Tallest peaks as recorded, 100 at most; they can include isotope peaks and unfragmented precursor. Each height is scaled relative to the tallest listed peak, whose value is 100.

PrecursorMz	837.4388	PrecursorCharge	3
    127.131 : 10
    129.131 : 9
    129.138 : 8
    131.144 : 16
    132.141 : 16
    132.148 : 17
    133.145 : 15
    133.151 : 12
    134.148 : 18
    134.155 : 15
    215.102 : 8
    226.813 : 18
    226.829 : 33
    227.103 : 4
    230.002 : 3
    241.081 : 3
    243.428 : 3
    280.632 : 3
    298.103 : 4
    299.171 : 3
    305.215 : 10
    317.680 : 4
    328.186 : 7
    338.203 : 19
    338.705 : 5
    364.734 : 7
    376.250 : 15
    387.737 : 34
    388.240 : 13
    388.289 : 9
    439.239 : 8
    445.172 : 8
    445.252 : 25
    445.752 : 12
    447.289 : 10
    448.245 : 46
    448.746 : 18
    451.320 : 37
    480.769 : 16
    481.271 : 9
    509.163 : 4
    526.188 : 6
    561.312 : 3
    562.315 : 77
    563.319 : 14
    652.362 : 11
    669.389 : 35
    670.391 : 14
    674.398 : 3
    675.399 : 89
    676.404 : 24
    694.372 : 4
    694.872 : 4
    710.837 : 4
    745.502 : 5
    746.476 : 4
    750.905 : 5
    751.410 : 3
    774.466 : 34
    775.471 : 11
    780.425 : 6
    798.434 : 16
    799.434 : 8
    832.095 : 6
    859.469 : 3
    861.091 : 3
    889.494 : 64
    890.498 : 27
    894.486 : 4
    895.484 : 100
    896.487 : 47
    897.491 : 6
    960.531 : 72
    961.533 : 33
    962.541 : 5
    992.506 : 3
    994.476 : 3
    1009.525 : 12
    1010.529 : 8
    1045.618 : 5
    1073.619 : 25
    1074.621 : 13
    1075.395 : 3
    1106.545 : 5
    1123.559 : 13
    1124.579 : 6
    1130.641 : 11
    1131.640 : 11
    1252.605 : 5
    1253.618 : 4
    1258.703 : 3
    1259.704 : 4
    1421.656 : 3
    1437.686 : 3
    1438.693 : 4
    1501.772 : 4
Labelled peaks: 451.320 (y1); 669.389 (y2); 798.434 (y3); 895.484 (y4); 448.245 (y4 2+); 1009.525 (y5); 1123.559 (y6); 1252.605 (y7); 1437.686 (y9); 376.250 (b1); 447.289 (b2); 562.315 (b3); 675.399 (b4); 774.466 (b5); 889.494 (b6); 960.531 (b7); 1073.619 (b8); 1130.641 (b9); 1258.703 (b10); 1501.772 (b12); 652.362 (y2-NH3); 780.425 (y3-H2O); 439.239 (y4-H2O 2+); 992.506 (y5-NH3); 1106.545 (y6-NH3); 710.837 (y9-NH3 2+); 746.476 (a5); 1045.618 (a8); 215.102 (internal VD); 227.103 (internal PE); 299.171 (internal LGQ); 328.186 (internal DLV); 445.172 (internal PEW[Dioxidation]); 305.215 (tag ion); 127.131 (reporter); 129.131 (reporter); 129.138 (reporter); 131.144 (reporter); 132.141 (reporter); 132.148 (reporter); 133.145 (reporter); 133.151 (reporter); 134.148 (reporter); 134.155 (reporter); 448.746 (y4 2+ M+1); 563.319 (b3 M+1); 670.391 (y2 M+1); 676.404 (b4 M+1); 775.471 (b5 M+1); 799.434 (y3 M+1); 890.498 (b6 M+1); 896.487 (y4 M+1); 897.491 (y4 M+2); 961.533 (b7 M+1); 962.541 (b7 M+2); 1010.529 (y5 M+1); 1074.621 (b8 M+1); 1131.640 (b9 M+1); 1253.618 (y7 M+1); 1259.704 (b10 M+1); 1438.693 (y9 M+1)
Proposed peptide: [TMTpro]-AADLVDALGQENNPEW[Dioxidation]K[TMTpro]
Posterior probability: 90%
Modifications: a TMTpro tag on the N-terminus, dioxidation on W16 and a TMTpro tag on K17
Chemical formula: C97[13C]14H174N24[15N]4O37
Monoisotopic mass: 2509.2946 Da
Mass error: -0.0 ppm
Neutral mass: 2509.295 Da
Residues the ladder does not order: none

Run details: Proteins were digested with trypsin. MS instrument: Orbitrap Fusion Lumos.